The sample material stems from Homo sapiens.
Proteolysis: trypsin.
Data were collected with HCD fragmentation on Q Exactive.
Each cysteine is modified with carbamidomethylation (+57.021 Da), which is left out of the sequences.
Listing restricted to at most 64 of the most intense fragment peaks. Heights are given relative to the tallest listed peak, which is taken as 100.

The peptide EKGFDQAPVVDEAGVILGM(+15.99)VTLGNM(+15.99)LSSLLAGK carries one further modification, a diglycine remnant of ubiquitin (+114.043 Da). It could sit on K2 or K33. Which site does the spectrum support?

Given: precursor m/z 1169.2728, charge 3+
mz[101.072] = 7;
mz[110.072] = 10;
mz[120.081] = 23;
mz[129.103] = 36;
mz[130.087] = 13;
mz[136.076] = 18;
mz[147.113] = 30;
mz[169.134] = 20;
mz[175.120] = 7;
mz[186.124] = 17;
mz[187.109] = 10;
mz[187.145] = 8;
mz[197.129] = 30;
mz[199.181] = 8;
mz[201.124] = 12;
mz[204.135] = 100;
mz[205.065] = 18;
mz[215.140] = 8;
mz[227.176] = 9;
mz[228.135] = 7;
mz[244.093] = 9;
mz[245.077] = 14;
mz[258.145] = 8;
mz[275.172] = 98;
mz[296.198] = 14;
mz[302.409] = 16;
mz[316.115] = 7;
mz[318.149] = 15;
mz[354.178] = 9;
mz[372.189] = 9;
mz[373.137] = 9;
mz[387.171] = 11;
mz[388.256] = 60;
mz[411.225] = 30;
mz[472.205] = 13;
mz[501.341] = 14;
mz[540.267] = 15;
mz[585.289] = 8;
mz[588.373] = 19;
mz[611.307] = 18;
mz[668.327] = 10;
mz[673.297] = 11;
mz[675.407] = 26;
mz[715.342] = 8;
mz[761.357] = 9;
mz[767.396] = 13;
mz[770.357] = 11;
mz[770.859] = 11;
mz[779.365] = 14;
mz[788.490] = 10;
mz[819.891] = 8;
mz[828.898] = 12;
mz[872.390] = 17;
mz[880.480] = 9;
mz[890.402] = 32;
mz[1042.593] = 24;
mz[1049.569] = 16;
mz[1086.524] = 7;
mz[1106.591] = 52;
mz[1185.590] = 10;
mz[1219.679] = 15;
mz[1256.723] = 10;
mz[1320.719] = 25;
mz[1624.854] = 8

The evidence from y2 at 204.135, y3 at 275.172 and y4 at 388.256 fits K2 and not K33. The modification is on K2: EK(+114.04)GFDQAPVVDEAGVILGM(+15.99)VTLGNM(+15.99)LSSLLAGK.

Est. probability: 99%
Ion assignments: [(101.072, "Imm-Q"), (120.081, "Imm-F"), (129.103, "y1-H2O"), (130.087, "y1-NH3"), (147.113, "y1"), (169.134, "PV-CO internal"), (186.124, "y2-H2O"), (187.109, "y2-NH3"), (187.145, "TL-CO internal"), (197.129, "PV internal"), (199.181, "IL-CO internal"), (201.124, "VT internal"), (204.135, "y2"), (205.065, "GM(+15.99) internal"), (215.140, "TL internal"), (227.176, "IL internal"), (228.135, "AGV internal"), (244.093, "DQ internal"), (245.077, "DE internal"), (258.145, "y3-NH3"), (275.172, "y3"), (296.198, "PVV internal"), (316.115, "DEA internal"), (318.149, "LGM(+15.99) internal"), (354.178, "b2-H2O"), (372.189, "b2"), (373.137, "DEAG internal"), (388.256, "y4"), (411.225, "PVVD internal"), (501.341, "y5"), (540.267, "PVVDE internal"), (588.373, "y6"), (611.307, "PVVDEA internal"), (673.297, "b5-H2O"), (675.407, "y7"), (715.342, "b12^2+"), (770.357, "b14-H2O^2+"), (770.859, "b14-NH3^2+"), (779.365, "b14^2+"), (788.490, "y8"), (819.891, "b15-H2O^2+"), (828.898, "b15^2+"), (872.390, "b7-H2O"), (890.402, "b7"), (1042.593, "y11-CH4SO"), (1049.569, "y10"), (1086.524, "b9"), (1106.591, "y11"), (1185.590, "b10"), (1219.679, "y12"), (1256.723, "y13-CH4SO"), (1320.719, "y13")]